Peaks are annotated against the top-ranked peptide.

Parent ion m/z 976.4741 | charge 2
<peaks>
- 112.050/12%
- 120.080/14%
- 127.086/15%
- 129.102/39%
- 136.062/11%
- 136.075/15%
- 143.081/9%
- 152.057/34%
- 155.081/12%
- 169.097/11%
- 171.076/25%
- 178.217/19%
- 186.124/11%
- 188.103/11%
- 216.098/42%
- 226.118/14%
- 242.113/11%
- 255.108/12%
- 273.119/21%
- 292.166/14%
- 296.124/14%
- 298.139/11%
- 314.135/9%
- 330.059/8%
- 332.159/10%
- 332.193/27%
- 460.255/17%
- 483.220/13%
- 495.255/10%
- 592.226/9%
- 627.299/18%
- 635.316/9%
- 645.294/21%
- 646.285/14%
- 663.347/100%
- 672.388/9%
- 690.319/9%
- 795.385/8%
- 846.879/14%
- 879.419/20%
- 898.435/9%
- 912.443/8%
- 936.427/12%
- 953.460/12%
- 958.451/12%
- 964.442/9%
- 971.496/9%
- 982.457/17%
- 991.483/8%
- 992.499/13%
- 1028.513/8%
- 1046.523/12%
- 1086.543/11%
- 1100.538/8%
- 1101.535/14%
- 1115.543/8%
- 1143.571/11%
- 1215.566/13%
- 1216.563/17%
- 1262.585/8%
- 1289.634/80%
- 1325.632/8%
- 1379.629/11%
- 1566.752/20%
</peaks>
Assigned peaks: Imm-Y at 136.075; int PA at 169.097; int KG at 186.124; a(2) at 188.103; b(2) at 216.098; b(3)-H2O at 255.108; b(3) at 273.119; int YK at 292.166; int TDP-H2O at 296.124; int PEA at 298.139; int TDP at 314.135; int PAY at 332.159; y(3) at 332.193; int PAYK at 460.255; b(6)-NH3 at 483.220; y(4) at 495.255; int PEAITD at 627.299; b(7)-H2O at 645.294; b(7)-NH3 at 646.285; y(6) at 663.347; y(8) at 879.419; y(9) at 992.499; y(10)-NH3 at 1046.523; y(12) at 1289.634; y(15) at 1566.752
Putative IDs:
1. NTGLGGYPEAITDPAYKGQ (confidence 0.99)
Chemical formula: C86H130N22O30
Precursor error: +0.7 ppm
Backbone bonds with an ion: 9 of 18
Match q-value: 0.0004
Protein: Carbamoyl-phosphate synthase [ammonia], mitochondrial (CPS1, P31327)
Protein's organism: Homo sapiens
Precursor neutral mass: 1950.934 Da

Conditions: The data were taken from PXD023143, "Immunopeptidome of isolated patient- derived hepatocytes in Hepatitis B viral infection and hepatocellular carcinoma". Species: Homo sapiens. Conditions of this sample: extract: HLA-I bound peptides (immunoprecipitation). The peptides were analyzed without enzymatic digestion. The instrument was Orbitrap Fusion Lumos, and the fragmentation method was HCD.